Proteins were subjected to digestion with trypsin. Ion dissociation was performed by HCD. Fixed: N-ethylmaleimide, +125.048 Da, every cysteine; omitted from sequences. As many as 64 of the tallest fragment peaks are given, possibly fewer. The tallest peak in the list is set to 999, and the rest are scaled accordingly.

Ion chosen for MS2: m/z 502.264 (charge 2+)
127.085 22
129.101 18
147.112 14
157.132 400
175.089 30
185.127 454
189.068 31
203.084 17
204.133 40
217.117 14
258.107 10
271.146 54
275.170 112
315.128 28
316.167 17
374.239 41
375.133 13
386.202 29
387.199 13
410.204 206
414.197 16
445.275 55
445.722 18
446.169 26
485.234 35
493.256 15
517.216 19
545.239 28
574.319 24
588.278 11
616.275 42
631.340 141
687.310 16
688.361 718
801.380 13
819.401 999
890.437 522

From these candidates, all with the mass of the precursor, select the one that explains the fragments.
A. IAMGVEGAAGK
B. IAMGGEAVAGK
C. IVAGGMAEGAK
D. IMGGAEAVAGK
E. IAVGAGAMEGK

Best fit: B
Looking at matched b and y ions, we get 11 for A, 14 for B, 4 for C, 8 for D and 7 for E.

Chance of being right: 99%
Peak annotations: y1-H2O = 129.101, y1 = 147.112, a2 = 157.132, internal-AM-CO = 175.089, b2 = 185.127, internal-MG = 189.068, internal-AM = 203.084, y2 = 204.133, internal-GEA = 258.107, y3 = 275.170, internal-GGEA = 315.128, b3 = 316.167, y4 = 374.239, internal-MGGE = 375.133, y9++ = 410.204, y5 = 445.275, y10++ = 445.722, precursor-H2O++ = 493.256, y6 = 574.319, y7 = 631.340, y8 = 688.361, y9 = 819.401, y10 = 890.437